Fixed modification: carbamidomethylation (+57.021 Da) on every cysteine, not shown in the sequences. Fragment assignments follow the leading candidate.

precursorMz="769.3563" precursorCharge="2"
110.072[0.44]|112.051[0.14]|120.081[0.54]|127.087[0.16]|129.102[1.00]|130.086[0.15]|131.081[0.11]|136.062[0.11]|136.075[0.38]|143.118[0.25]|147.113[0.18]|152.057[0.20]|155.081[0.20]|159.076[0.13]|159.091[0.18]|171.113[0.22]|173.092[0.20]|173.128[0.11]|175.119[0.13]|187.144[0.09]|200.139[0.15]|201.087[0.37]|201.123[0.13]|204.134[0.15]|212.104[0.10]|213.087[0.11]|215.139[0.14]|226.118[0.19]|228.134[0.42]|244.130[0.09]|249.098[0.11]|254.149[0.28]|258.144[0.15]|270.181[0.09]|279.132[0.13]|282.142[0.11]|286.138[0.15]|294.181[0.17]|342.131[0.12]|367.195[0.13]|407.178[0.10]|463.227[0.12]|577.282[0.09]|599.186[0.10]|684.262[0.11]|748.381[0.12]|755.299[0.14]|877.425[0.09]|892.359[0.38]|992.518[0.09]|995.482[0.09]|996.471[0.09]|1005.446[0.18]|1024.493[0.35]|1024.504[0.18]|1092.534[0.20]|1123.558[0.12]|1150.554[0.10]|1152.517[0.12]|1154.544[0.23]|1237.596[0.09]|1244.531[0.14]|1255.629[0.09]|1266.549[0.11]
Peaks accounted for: {"294.18": "y_2", "684.26": "y_5", "755.30": "y_6", "892.36": "y_7", "1005.45": "y_8", "1152.52": "y_9", "1266.55": "y_10", "159.08": "b_2", "1244.53": "b_11", "254.15": "b_3-H2O", "131.08": "a_2", "110.07": "Imm-H", "120.08": "Imm-F"}
Peptide call: GTINFLHADCDKF - 0.99
Modified residues: only the fixed ones; Formula: C68H100N18O21S; Theoretical neutral mass: 1536.7031 Da; Precursor mass error: -3.3 ppm; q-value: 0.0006; Source protein: Endoplasmic reticulum resident protein 44 (Erp44, Q9D1Q6); Species: Mus musculus; Cleavage: one end was not made by the enzyme

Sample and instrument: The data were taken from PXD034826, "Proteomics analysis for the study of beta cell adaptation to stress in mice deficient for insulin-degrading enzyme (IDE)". The sample was sourced from Mus musculus. Sample details: strain: NOD; material: pancreatic islets. The proteins were cleaved with trypsin. The mass spectrometer used for acquisition was timsTOF. Processing: isotope clusters collapsed and converted to charge 1; other peaks left as measured.